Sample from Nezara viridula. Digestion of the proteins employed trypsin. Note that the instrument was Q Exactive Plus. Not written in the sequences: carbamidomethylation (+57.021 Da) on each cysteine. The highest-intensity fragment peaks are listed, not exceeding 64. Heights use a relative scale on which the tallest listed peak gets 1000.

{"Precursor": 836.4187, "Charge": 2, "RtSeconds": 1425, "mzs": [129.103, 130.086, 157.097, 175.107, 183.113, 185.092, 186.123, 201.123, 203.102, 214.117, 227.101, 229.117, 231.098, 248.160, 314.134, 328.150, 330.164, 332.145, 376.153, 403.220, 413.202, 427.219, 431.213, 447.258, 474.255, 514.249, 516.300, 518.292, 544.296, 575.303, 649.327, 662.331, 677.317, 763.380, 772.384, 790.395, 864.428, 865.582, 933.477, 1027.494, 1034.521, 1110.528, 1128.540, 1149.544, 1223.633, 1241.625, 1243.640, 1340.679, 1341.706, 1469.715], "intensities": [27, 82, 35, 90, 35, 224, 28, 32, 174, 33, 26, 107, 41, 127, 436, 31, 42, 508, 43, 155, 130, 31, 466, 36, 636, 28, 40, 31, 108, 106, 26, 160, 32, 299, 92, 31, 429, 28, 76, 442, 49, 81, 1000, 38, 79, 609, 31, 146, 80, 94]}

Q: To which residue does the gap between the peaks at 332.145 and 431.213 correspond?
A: That is a gap of 99.068, so it matches valine (V) (residue mass 99.068).

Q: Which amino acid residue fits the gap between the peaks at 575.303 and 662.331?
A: The gap amounts to 87.028; the matching residue is serine (S) at residue mass 87.032.

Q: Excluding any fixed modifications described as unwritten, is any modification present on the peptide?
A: No modification to report.

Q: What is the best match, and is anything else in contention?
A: TTEVITYTTSTPETK, confident

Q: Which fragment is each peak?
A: 1128.540: y(10)+, 474.255: y(4)+, 1241.625: y(11)+, 332.145: b(3)+, 431.213: b(4)+, 1027.494: y(9)+, 314.134: b(3)-H2O+, 864.428: y(8)+, 763.380: y(7)+, 185.092: b(2)-H2O+, 203.102: b(2)+, 662.331: y(6)+, 403.220: a(4)+, 1340.679: y(12)+, 413.202: b(4)-H2O+, 248.160: y(2)+, 544.296: b(5)+, 575.303: y(5)+, 175.107: a(2)+, 130.086: y(1)-NH3+, 1110.528: y(10)-H2O+, 330.164: int(TEV), 231.098: int(TE), 516.300: a(5)+, 790.395: b(7)-H2O+, 328.150: int(TPE), 514.249: y(9)++, 129.103: y(1)-H2O+, 227.101: int(PE)
Apparently also in the isolation window: LDM[Oxidation]M[Oxidation]DTGLNMAGTAAK (2+), giving 229.117: b(2)+, 376.153: b(3)+, 447.258: y(5)+, 518.292: y(6)+, 933.477: y(10)+, 1034.521: y(11)+